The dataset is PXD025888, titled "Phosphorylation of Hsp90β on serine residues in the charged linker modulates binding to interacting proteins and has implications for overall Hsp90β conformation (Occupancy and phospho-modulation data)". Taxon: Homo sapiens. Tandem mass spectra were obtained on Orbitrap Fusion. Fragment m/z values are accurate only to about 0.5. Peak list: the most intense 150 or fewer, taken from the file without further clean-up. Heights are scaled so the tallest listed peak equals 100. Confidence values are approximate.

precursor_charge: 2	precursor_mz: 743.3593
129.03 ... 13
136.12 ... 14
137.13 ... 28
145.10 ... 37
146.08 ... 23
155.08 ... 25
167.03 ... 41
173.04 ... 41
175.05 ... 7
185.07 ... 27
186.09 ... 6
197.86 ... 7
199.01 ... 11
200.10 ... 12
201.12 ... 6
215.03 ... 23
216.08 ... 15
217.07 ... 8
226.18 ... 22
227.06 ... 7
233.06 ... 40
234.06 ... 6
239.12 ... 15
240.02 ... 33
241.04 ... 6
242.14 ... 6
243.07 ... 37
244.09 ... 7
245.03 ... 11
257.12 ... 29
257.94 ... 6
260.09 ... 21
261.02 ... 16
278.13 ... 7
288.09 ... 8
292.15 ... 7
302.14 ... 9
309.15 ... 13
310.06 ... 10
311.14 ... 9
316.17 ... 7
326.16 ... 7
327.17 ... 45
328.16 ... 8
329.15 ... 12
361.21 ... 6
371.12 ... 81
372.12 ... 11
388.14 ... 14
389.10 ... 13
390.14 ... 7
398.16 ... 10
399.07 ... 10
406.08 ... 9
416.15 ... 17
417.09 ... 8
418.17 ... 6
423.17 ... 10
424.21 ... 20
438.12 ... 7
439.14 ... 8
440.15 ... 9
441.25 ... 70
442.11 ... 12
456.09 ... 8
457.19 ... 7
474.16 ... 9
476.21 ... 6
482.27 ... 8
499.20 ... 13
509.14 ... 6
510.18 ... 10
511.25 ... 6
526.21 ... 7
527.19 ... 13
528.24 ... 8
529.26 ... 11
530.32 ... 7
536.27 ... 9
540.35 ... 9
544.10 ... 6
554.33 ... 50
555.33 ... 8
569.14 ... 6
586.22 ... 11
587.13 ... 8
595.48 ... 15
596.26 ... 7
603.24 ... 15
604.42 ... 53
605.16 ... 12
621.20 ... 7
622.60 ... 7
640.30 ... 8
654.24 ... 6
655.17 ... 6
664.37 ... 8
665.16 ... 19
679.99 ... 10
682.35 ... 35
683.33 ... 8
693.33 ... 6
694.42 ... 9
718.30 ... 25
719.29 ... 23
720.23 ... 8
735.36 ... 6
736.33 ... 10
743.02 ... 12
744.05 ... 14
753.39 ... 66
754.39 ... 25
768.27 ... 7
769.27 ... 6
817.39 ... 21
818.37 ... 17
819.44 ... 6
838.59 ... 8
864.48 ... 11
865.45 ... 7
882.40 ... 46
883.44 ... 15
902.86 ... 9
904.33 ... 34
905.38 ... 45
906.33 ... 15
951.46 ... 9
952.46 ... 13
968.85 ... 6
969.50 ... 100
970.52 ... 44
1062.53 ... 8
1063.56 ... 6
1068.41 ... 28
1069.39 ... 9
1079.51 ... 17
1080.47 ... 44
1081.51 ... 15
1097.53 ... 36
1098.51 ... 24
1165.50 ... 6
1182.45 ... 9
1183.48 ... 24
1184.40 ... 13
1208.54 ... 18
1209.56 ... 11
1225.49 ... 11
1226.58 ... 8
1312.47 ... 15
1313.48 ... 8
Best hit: EMQQSEAQINTAK(+8.01) (secure)
Chemical formula: C53[13C]6H100N16[15N]2O24S; Mass error: +1.3 ppm; Intensity explained: 42%; Backbone bonds with an ion: 11 of 12; Protein match: Probable ATP-dependent RNA helicase DDX27 (DDX27, Q96GQ7); Residues: 591-603; Precursor neutral mass: 1484.704 Da; Residues the ladder does not order: E1-M2
Annotation: 137.13 y1-H2O, 155.08 y1, 226.18 y2, 233.06 a2, 243.07 b2-H2O, 261.02 b2, 309.15 y3-H2O, 327.17 y3, 361.21 a3, 371.12 b3-H2O, 389.10 b3, 423.17 y4-H2O, 424.21 y4-NH3, 441.25 y4, 442.11 y4 isotope, 499.20 b4-H2O, 536.27 y5-H2O, 554.33 y5, 555.33 y5 isotope, 586.22 b5-H2O, 664.37 y6-H2O, 682.35 y6, 683.33 y6 isotope, 735.36 y7-H2O, 736.33 y7-NH3, 753.39 y7, 754.39 y7 isotope, 882.40 y8, 883.44 y8 isotope, 951.46 y9-H2O, 952.46 y9-NH3, 969.50 y9, 970.52 y9 isotope, 1079.51 y10-H2O, 1097.53 y10, 1098.51 y10 isotope, 1208.54 y11-NH3, 1209.56 y11-NH3 isotope, 1225.49 y11, 1226.58 y11 isotope